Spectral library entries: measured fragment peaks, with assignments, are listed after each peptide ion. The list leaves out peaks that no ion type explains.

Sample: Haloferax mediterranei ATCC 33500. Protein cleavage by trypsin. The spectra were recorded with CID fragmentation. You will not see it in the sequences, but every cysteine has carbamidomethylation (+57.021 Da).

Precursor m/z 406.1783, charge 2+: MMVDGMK
72.081 86 V immonium
84.081 61 K-NH3 immonium
104.053 999 M immonium
147.114 87 y1
231.116 50 int. MV
235.093 583 a2
263.087 517 b2
335.172 94 y3
403.164 32 int. MVDG
450.202 199 y4
549.268 553 y5
680.311 319 y6
Conf.: 0.98

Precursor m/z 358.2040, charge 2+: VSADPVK
70.064 17 P immonium
72.080 999 V immonium
73.085 47 V immonium+i
130.084 38 y1-NH3
147.110 63 y1
159.114 170 a2
187.107 331 b2
240.134 59 b3-H2O
258.147 19 b3
274.102 38 int. SAD
343.235 105 y3
373.169 43 b4
458.257 24 y4
529.294 229 y5
616.326 312 y6
Conf.: 0.90

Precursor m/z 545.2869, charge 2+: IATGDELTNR
86.095 999 L/I immonium
157.135 331 a2
403.143 314 int. TGDE
453.218 316 y8²⁺
503.300 229 y4
536.273 485 parent-H2O²⁺
632.337 143 y5
804.382 394 y7
905.440 571 y8
976.467 341 y9
Conf.: 0.90